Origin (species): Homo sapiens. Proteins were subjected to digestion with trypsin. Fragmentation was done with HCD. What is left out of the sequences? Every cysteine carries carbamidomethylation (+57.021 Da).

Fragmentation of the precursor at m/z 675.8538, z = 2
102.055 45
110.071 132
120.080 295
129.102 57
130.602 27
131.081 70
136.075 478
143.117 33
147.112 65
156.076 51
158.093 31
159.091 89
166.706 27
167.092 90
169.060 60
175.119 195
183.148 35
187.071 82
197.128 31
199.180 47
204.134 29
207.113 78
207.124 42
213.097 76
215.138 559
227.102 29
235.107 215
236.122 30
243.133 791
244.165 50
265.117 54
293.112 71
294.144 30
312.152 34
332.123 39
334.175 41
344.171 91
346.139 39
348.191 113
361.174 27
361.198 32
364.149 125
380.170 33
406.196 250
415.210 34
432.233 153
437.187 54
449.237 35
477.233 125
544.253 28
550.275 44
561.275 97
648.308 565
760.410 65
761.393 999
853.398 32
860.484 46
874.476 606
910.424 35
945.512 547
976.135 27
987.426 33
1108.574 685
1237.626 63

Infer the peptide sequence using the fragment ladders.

The neutral mass calculated from the precursor m/z 675.8538 and charge 2+ is 1349.693 Da.

The y ions, taken from the C-terminus, build up from water plus a proton (19.018):
y1 175.119: +156.101 = R
y2 361.198: +186.079 = W
y3 432.233: +71.035 = A
y4 561.275: +129.042 = E
y5 648.308: +87.033 = S
y6 761.393: +113.085 = L/I
y7 874.476: +113.083 = L/I
y8 945.512: +71.036 = A
y9 1108.574: +163.062 = Y
y10 1237.626: +129.052 = tentatively E
Gap between the last y ion and the whole peptide (MH+): 113.07 = L/I

The b-ion series, read from the N-terminus, with a start of 1.007 (one proton):
b2 243.133: +242.126 = a gap, perhaps E + L/I, or K + N
b3 406.196: +163.063 = Y
b4 477.233: +71.037 = A

Reading, N- to C-terminus: L<gap 129.052>YALLSEAWR (unresolved stretches are given as masses). L = Leu or Ile.

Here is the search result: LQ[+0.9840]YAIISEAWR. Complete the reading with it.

Gap 129.052 -> Q[+0.9840] (129.043)
Its calculated mass is 1349.698 Da, and the precursor gives 1349.693.

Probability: 99%
Peak labels: 761.393 [y6+]; 243.133 [b2+]; 1108.574 [y9+]; 874.476 [y7+]; 648.308 [y5+]; 215.138 [a2+]; 945.512 [y8+]; 136.075 [immonium Y]; 406.196 [b3+]; 235.107 [internal-YA]; 175.119 [y1+]; 432.233 [y3+]; 477.233 [b4+]; 364.149 [internal-Q[+0.9840]YA]; 348.191 [internal-YAI]; 561.275 [y4+]; 344.171 [y2-NH3+]; 159.091 [immonium W]; 207.113 [internal-YA-CO]; 293.112 [internal-Q[+0.9840]Y]; 1237.626 [y10+]; 265.117 [internal-Q[+0.9840]Y-CO]; 102.055 [immonium E]; 449.237 [a4+]; 415.210 [y3-NH3+]; 361.198 [y2+]; 158.093 [y1-NH3+]; 544.253 [y4-NH3+]